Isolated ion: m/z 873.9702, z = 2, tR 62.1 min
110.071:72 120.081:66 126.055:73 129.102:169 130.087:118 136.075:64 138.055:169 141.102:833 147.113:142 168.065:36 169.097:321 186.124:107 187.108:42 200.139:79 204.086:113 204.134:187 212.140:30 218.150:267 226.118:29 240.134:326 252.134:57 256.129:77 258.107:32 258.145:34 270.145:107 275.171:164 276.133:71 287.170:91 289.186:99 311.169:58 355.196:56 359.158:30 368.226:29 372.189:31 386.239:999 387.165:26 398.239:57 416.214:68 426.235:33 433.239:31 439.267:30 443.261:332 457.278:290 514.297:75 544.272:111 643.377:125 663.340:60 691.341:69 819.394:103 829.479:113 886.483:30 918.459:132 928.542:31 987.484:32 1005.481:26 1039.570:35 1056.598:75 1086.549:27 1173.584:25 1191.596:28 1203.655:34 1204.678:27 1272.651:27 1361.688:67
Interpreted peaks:
- y1, 147.113
- y2, 218.150
- y3, 289.186
- y4, 386.239
- y5, 457.278
- y7, 643.377
- y9, 829.479
- y10, 928.542
- y11, 1056.598
- y12, 1203.655
- b1, 186.124
- b2, 287.170
- b3, 416.214
- b4, 544.272
- b5, 691.341
- b6, 819.394
- b7, 918.459
- b8, 1005.481
- b10, 1191.596
- b12, 1361.688
- y1-18, 129.102
- y1-17, 130.087
- y2-18, 200.139
- y4-18, 368.226
- y11-17, 1039.570
- b2-17, 270.145
- b8-18, 987.484
- b9-18, 1086.549
- b10-18, 1173.584
- b11-18, 1272.651
- a5, 663.340
- int. AP-28, 141.102
- int. AP, 169.097
- int. VS, 187.108
- int. APA, 240.134
- int. EQ, 258.107
- int. SVA, 258.145
- int. QF, 276.133
- int. APAA, 311.169
- int. SVAP, 355.196
- int. TEQ, 359.158
- immonium F, 120.081
ID: (cam)-KTEQFQVSVSVAPAAK
Confidence: low
Also possible: K(cam)TEQFQVSVSVAPAAK - very low
The doubt is over which residue is modified.
Protein match: Inter-alpha-trypsin inhibitor heavy chain H4 (ITIH4, Q3T052); Neutral mass: 1745.926 Da

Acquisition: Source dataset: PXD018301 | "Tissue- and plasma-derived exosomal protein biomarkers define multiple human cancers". The study covers Homo sapiens and Mus musculus. The study profiles the proteome of exosomes and exomeres from cancer cell lines, tissue explants, plasma and other bodily fluids to find pan-exosome markers and cancer-specific exosomal protein biomarkers. Experimental condition: strain: Pan02 (pancreatic cancer cell line); material: exosomes from cell culture supernatant; extract: sequential ultracentrifugation, tryptic digest. Digested with trypsin. The method of fragmentation was HCD.